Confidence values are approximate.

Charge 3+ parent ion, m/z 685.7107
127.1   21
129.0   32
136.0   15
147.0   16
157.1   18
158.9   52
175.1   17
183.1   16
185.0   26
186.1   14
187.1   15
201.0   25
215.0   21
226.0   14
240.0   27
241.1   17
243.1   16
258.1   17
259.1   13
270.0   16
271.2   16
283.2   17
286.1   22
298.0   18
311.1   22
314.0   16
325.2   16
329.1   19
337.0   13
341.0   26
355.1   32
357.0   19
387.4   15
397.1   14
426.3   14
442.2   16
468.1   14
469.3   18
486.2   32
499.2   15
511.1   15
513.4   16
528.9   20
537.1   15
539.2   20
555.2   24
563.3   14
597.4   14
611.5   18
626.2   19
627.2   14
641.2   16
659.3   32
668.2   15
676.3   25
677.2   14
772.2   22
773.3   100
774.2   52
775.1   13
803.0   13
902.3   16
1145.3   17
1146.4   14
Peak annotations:
mz,ion
175.1,y(1) +R
676.3,y(6)
773.3,y(7) +P
387.4,y(7)++
902.3,y(8) +E
1145.3,y(10) +DQ
659.3,y(11)++ +K[Carbamyl]
772.2,y(13)++ +LL
258.1,b(2) +EQ
329.1,b(3) +A
442.2,b(4) +I
626.2,b(6) +AL
513.4,b(9)++ +LK[Carbamyl]D
157.1,y(1)-H2O
270.0,y(2)-H2O
240.0,b(2)-H2O
311.1,b(3)-H2O
677.2,y(6) isotope
774.2,y(7) isotope
1146.4,y(10) isotope
Proposed sequence: EQAIALLK[Carbamyl]DQEPGAFIIR
P(correct): 90%
Modified residues: carbamylation on K8
Mass error: -2.8 ppm
Bonds covered: 12 of 17
Protein match: Tensin-1 (TNS1, Q9HBL0)
Taxon: Homo sapiens
Precursor neutral mass: 2054.110 Da
Residues whose order the peaks leave open: E1-Q2, G13-I17

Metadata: Origin (species): Homo sapiens. Sample conditions: run type: fraction series; material: subcutaneous adipose tissue; fraction: gel slice 1. The digesting enzyme was trypsin. Note that the instrument was Orbitrap Fusion Lumos. Fragments were measured at unit resolution, so match them within 0.5 m/z.